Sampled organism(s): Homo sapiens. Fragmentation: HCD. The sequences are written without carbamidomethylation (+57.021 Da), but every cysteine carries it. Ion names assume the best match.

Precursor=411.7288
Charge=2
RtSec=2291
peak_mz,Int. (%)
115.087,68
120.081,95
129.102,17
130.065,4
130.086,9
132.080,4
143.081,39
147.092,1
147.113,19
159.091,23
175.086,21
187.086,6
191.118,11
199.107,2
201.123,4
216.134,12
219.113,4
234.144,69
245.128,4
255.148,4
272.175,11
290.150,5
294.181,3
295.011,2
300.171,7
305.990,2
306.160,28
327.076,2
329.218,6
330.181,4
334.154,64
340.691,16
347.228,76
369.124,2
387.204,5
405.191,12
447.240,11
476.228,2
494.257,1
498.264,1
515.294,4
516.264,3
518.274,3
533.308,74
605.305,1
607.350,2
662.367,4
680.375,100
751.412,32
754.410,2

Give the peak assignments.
[(147.113, "y1 +K"), (234.144, "y2 +S"), (347.228, "y3 +L"), (533.308, "y4 +W"), (680.375, "y5 +F"), (340.691, "y5^2"), (751.412, "y6 +A"), (143.081, "b2 +AA"), (290.150, "b3 +F"), (476.228, "b4 +W"), (129.102, "y1-H2O"), (130.086, "y1-NH3"), (216.134, "y2-H2O"), (329.218, "y3-H2O"), (515.294, "y4-H2O"), (662.367, "y5-H2O"), (115.087, "a2"), (191.118, "int AF-CO"), (201.123, "int LS"), (219.113, "int AF"), (272.175, "int WL-CO"), (300.171, "int WL"), (306.160, "int FW-CO"), (334.154, "int FW"), (387.204, "int WLS"), (405.191, "int AFW"), (447.240, "int FWL"), (518.274, "int AFWL"), (120.081, "F immonium"), (159.091, "W immonium")]

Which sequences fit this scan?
{"AAFWLSK": "firm, 99%"}

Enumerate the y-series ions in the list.
y1, y2, y3, y4, y5 and y6.

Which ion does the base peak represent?
The annotation at m/z 680.375 is y5, which stands for the last 5 residues (FWLSK), charge 1+.

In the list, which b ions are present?
b2, b3 and b4.